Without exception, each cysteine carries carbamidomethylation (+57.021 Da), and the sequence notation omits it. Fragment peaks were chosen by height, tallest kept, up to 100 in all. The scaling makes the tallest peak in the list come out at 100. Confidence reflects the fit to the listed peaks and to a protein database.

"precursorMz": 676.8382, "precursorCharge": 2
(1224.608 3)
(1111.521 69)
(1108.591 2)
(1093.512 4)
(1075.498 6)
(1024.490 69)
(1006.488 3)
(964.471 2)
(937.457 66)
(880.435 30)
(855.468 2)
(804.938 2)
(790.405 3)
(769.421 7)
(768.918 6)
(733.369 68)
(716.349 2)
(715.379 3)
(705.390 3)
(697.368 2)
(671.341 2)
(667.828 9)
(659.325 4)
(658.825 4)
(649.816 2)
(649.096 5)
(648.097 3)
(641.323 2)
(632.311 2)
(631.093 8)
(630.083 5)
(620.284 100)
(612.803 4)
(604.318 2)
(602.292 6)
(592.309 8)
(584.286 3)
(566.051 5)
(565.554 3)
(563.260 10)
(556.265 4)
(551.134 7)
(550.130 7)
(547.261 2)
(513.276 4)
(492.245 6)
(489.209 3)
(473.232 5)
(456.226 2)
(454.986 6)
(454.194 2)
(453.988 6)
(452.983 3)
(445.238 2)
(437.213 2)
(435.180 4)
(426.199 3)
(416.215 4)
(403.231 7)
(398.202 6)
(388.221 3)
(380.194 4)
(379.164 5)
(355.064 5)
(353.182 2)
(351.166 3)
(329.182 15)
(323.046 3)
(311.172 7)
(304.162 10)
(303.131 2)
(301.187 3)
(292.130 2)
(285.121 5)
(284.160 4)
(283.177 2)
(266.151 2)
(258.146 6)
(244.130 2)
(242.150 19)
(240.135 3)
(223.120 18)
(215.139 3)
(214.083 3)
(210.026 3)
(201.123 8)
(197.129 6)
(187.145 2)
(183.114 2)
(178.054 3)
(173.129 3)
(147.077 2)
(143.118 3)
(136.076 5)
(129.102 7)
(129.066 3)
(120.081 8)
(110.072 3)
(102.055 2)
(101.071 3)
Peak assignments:
101.071 → a2
102.055 → immonium E
120.081 → immonium F
129.066 → b2
173.129 → int. LS-CO
183.114 → int. LS-H2O
201.123 → int. LS
240.135 → int. GLS-H2O
242.150 → b3
258.146 → int. GLS
292.130 → int. SGF
301.187 → a4
304.162 → y2
311.172 → b4-H2O
329.182 → b4
379.164 → int. SSGF
388.221 → a5
398.202 → b5-H2O
403.231 → y3
416.215 → b5
445.238 → a6
473.232 → b6
547.261 → y10-H2O++
556.265 → y10++
563.260 → y4
602.292 → b7-H2O
612.803 → y11++
620.284 → y5
632.311 → y12-H2O++
641.323 → y12++
667.828 → p-H2O++
715.379 → b8-H2O
733.369 → y6
790.405 → b9
880.435 → y7
937.457 → y8
1006.488 → y9-H2O
1024.490 → y9
1093.512 → y10-H2O
1111.521 → y10
1224.608 → y11
Suggested sequence: AGLSSGFIGCVRE (very strong)
Modifications: only the fixed ones
Error: +4.7 ppm
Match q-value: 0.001
From protein: Basement membrane-specific heparan sulfate proteoglycan core protein (HSPG2, P98160)
Protein positions: 3810-3822
Measured neutral mass: 1351.662 Da
Residues whose order the peaks leave open: R12-E13

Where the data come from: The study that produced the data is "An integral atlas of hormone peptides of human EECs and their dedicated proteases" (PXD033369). This one is from Homo sapiens. Lysates: urea lysis, methanol/chloroform peptide extraction; supernatants acidified. Reduction/alkylation, Oasis HLB SPE. Nano-LC C18 (Poroshell 50 cm), 95 min gradient, Orbitrap Exploris 480 DDA, stepped HCD. Sample conditions: genotype: wild type. There was no protease digestion in this experiment. Mass spectrometer: Orbitrap Exploris 480.